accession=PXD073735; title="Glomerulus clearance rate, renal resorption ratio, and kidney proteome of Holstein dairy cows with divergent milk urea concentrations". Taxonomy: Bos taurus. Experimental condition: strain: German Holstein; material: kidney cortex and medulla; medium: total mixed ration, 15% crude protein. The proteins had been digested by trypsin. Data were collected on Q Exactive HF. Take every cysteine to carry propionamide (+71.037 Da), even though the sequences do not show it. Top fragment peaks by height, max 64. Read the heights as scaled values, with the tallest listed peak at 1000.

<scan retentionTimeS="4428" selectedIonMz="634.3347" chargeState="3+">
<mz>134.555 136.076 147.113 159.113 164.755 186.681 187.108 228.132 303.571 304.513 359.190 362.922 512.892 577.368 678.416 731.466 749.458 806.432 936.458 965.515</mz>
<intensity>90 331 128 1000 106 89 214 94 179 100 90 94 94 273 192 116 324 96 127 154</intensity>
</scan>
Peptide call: SVDEKTLYSEATGLFIK (probable)
Formula: C86H137N19O29; Precursor error: -0.4 ppm; Intensity explained: 73%; Cleavages seen: 6 of 16; Protein: Acyl-coenzyme A thioesterase THEM4 (THEM4, A1A4L1); Species: Bos taurus; Measured neutral mass: 1899.982 Da; Residues the ladder does not order: S1-V2, D3-Y8, S9-E10, G13-I16
Peaks accounted for:
| m/z | ion |
|---|---|
| 147.11 | y1 |
| 577.37 | y5 |
| 678.42 | y6 |
| 749.46 | y7 |
| 965.52 | y9 |
| 187.11 | b2 |
| 936.46 | b8 |
| 159.11 | a2 |
| 359.19 | internal-EKT |
| 136.08 | imm(Y) |